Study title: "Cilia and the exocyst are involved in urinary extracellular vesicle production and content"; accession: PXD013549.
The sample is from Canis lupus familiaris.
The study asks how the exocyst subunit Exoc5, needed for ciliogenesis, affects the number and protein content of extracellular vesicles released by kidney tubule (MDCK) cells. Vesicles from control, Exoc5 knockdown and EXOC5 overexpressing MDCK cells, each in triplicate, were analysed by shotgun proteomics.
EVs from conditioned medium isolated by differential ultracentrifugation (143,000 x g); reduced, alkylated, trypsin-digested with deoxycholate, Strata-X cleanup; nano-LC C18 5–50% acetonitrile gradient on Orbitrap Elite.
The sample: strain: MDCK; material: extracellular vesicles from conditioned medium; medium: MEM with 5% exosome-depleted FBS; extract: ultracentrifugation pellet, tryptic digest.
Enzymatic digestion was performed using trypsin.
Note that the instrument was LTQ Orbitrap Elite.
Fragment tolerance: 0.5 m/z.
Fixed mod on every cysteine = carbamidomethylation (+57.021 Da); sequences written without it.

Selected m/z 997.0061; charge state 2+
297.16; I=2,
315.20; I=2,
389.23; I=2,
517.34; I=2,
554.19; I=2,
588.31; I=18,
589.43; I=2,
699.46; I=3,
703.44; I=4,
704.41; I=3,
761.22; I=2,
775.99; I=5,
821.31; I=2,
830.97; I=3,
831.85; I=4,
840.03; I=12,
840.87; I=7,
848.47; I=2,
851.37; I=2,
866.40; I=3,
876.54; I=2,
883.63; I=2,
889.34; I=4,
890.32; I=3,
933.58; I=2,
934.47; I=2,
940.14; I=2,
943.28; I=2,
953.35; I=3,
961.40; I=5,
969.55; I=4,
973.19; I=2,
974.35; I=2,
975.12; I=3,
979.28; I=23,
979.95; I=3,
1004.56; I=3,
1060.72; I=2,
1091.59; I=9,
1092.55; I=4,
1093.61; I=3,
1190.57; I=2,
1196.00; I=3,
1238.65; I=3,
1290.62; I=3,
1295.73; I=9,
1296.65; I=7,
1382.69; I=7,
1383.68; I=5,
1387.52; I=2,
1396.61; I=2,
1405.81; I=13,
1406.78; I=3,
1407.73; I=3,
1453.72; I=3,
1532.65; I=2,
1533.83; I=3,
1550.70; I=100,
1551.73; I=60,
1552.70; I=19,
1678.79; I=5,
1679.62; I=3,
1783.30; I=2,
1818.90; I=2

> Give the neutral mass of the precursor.
1991.998 Da, which is the difference m/z − 1.00728 multiplied by 2.

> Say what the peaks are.
389.23 (y3 +TLR); 517.34 (y4 +Q); 588.31 (y5 +A); 703.44 (y6 +D); 933.58 (y8 +TE); 1004.56 (y9 +A); 1091.59 (y10 +S); 1238.65 (y11 +F); 1295.73 (y12 +G); 1382.69 (y13 +S); 1453.72 (y14 +A); 1550.70 (y15 +P); 775.99 (y15(2+)); 1678.79 (y16 +K); 840.03 (y16(2+)); 940.14 (y18(2+) +TV); 315.20 (b4); 1060.72 (b12); 1290.62 (b14 +TE); 1405.81 (b15 +D); 1818.90 (b19); 1533.83 (y15-NH3); 297.16 (b4-H2O); 589.43 (y5 13C); 1092.55 (y10 13C); 1296.65 (y12 13C); 1383.68 (y13 13C); 1406.78 (b15 13C); 1551.73 (y15 13C); 1679.62 (y16 13C)

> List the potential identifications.
GGTVKPASGFSATEDAQTLR, probability 99%

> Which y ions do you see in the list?
y3, y4, y5, y6, y8, y9, y10, y11, y12, y13, y14, y15, y16 and y18.

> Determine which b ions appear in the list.
b4, b12, b14, b15 and b19.

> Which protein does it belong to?
Annexin A4 (ANXA4, P50994), residues 5 to 24.

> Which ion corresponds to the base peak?
mz=1550.70; ion=y15; description=the last 15 residues (PASGFSATEDAQTLR), charge 1+